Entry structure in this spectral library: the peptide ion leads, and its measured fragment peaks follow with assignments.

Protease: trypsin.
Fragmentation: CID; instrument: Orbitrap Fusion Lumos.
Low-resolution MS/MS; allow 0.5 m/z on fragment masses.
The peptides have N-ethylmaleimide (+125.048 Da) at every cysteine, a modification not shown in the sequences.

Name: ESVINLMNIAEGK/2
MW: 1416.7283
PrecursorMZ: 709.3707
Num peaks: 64
298.18 19
315.32 18
333.11 29 y3
357.03 14
401.05 12 a4
404.13 33 y4
411.13 12 b4-H2O
503.03 12
517.09 25 y5
543.03 13 b5
551.71 20 y10 2+
570.94 22
578.04 26
582.06 13
593.96 21
595.96 32
601.11 16 y11 2+
607.96 17
610.05 13
621.07 13
623.15 17
624.16 18
627.38 12
631.03 52 y6
637.27 21
638.21 45 b6-H2O
646.98 14
652.60 20
656.23 20 b6
659.46 12
672.93 16
673.97 23
681.11 18
683.12 14
686.35 17
689.17 12
691.09 74
692.19 50
694.37 13
695.60 12
700.31 50 prec-H2O 2+
723.87 12
732.19 18
762.18 100 y7
769.62 12
799.45 17
823.46 14
866.06 12
875.24 52 y8
876.43 13 y8 isotope
896.68 16
950.31 15
956.93 15
978.88 15
989.23 97 y9
996.23 30 b9-H2O
997.18 16 b9-H2O isotope
1013.32 15
1014.18 26 b9
1067.13 14
1085.24 23 b10
1102.60 41 y10
1214.22 16 b11
1271.64 13
Confidence: very strong

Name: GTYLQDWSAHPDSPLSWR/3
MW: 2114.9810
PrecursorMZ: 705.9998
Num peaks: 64
304.03 14 b3-H2O
322.14 6 b3
407.20 8
435.10 10 b4
499.69 4
547.60 15 y9 2+
548.27 4
561.02 6
562.86 5
583.12 10 y10 2+
598.93 9 y15 3+
604.46 4
605.48 9
618.10 5
626.86 30 y11 2+
628.22 4
634.65 5
639.84 6
645.87 4
647.43 10
649.15 6
653.20 63 y16 3+
659.96 4
660.87 5
669.60 4
673.22 6
674.09 8
678.12 11 b6
679.50 12
680.35 5
682.03 6
683.14 56
685.11 42
688.06 17
689.04 7
691.83 5
693.97 8
696.76 17
719.68 31 y12 2+
731.57 4
739.63 4
776.24 4
777.34 63 y13 2+
778.88 5
788.67 5
802.11 4
832.63 31
834.71 6 b15 2+
838.07 5
841.28 100 y14 2+
846.33 4 b7-H2O
847.59 4
864.16 9 b7
869.89 6
880.19 5
897.81 53 y15 2+
927.18 6
945.13 4
979.36 30 y16 2+
980.50 4
986.06 5
1004.46 4
1022.13 4
1042.04 5
Confidence: very strong